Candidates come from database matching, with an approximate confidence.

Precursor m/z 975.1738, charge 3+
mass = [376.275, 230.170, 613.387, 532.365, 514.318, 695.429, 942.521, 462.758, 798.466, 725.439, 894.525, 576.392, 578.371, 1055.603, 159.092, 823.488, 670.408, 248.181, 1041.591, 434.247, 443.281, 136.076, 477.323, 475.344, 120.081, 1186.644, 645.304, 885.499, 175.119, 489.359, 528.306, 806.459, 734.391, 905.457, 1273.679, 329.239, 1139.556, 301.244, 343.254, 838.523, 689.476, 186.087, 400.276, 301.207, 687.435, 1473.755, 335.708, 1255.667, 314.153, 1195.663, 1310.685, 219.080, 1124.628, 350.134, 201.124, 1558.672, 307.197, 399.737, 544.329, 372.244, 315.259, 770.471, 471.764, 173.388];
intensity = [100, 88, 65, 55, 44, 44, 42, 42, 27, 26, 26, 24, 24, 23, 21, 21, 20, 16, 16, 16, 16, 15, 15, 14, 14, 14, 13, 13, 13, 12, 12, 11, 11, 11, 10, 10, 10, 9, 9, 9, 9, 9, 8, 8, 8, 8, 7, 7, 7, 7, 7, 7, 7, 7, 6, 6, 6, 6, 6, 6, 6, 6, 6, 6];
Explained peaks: {"376.275": "y1 +K(+229.16)", "475.344": "y2 +V", "532.365": "y3 +G", "695.429": "y4 +Y", "823.488": "y5 +Q", "894.525": "y6 +A", "1041.591": "y7 +F", "301.207": "b1 +(+229.16)-A", "372.244": "b2 +A", "443.281": "b3 +A", "514.318": "b4 +A", "613.387": "b5 +V", "670.408": "b6 +G", "798.466": "b7 +Q", "885.499": "b8 +S", "942.521": "b9 +G", "1055.603": "b10 +L", "1186.644": "b11 +M", "1273.679": "b12 +S", "806.459": "y5-NH3", "1124.628": "y8-CH4SO", "1195.663": "y9-CH4SO", "1310.685": "y10-CH4SO", "1473.755": "y11-CH4SO", "1255.667": "b12-H2O", "770.471": "a7", "186.087": "int GQ", "201.124": "int SL", "219.080": "int MS", "350.134": "int YDA", "120.081": "imm(F)", "136.076": "imm(Y)", "230.170": "intact tag"}
Shortlist:
1. (+229.16)-AAAAVGQSGLMSLYDAM(+15.99)FAQYGVK(+229.16) - almost certain, 99%
Formula: C125[13C]8H209N29[15N]2O38S2
Calculated mass: 2922.5025 Da
Error: -1.0 ppm
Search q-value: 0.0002
Source protein: Delta-1-pyrroline-5-carboxylate synthase (P5CS, Q9VNW6)
Protein's organism: Drosophila melanogaster
Precursor neutral mass: 2922.500 Da

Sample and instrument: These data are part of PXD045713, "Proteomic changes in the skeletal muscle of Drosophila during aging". Species of origin: Drosophila melanogaster. Experimental condition: run type: fraction series; strain: w1118; material: thorax (skeletal muscle), male; mixed conditions: age 1 week and 8 weeks; fraction: 15. Enzyme used for proteolysis: trypsin. Precursors were fragmented using HCD; instrument: Orbitrap Fusion.